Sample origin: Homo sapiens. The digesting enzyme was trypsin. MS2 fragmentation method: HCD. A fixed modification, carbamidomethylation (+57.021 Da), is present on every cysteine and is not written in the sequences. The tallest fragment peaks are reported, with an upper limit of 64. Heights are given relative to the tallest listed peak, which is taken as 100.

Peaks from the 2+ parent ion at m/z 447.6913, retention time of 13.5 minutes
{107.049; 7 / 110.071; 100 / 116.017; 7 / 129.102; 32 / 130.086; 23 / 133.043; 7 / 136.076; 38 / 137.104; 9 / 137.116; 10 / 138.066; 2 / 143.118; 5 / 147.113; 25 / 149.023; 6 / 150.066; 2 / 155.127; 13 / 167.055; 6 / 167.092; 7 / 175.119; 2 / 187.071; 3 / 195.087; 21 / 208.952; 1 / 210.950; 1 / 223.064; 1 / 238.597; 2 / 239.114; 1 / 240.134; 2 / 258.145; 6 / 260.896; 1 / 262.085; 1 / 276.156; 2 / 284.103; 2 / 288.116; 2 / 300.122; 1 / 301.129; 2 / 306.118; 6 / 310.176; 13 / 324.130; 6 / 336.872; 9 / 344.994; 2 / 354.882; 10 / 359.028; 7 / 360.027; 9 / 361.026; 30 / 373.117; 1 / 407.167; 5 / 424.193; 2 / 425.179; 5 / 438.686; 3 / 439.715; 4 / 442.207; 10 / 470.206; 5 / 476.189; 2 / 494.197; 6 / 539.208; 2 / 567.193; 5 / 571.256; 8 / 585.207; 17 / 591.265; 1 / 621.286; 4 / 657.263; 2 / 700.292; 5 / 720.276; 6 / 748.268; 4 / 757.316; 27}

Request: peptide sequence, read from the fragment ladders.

The uncharged mass of the precursor at m/z 447.6913 (2+) is 893.368 Da.

For the y series, read from the C-terminus and start from water plus a proton (19.018):
y1 147.113: +128.095 = K
y2 310.176: +163.063 = Y
y3 470.206: +160.030 = C(+57.02)
y4 571.256: +101.050 = T
y5 700.292: +129.036 = E
y6 757.316: +57.024 = G
Going from the last y ion to the whole peptide (MH+): 137.06 = H

With a proton (1.007) as the starting point, the b ladder from the N-terminus reads:
b2 195.087: +194.080 = a gap that fits G + H (order open)
b3 324.130: +129.043 = E
b4 425.179: +101.049 = T
b5 585.207: +160.028 = C(+57.02)
b6 748.268: +163.061 = Y
Remainder from the last b ion to MH+ minus water: 128.10 = K

This spectrum was matched to HGETCYK, which has a computed mass of 893.370 Da.

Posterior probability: 99%
Fragment matches: 110.071 imm(H), 129.102 y1-H2O, 130.086 y1-NH3, 133.043 imm(C(cam)), 136.076 imm(Y), 147.113 y1, 167.092 a2, 187.071 internal GE, 195.087 b2, 262.085 internal TC, 284.103 b5-H2O²⁺, 288.116 internal GET, 306.118 b3-H2O, 310.176 y2, 324.130 b3, 407.167 b4-H2O, 425.179 b4, 438.686 precursor-H2O²⁺, 470.206 y3, 567.193 b5-H2O, 571.256 y4, 585.207 b5, 700.292 y5, 720.276 a6, 748.268 b6, 757.316 y6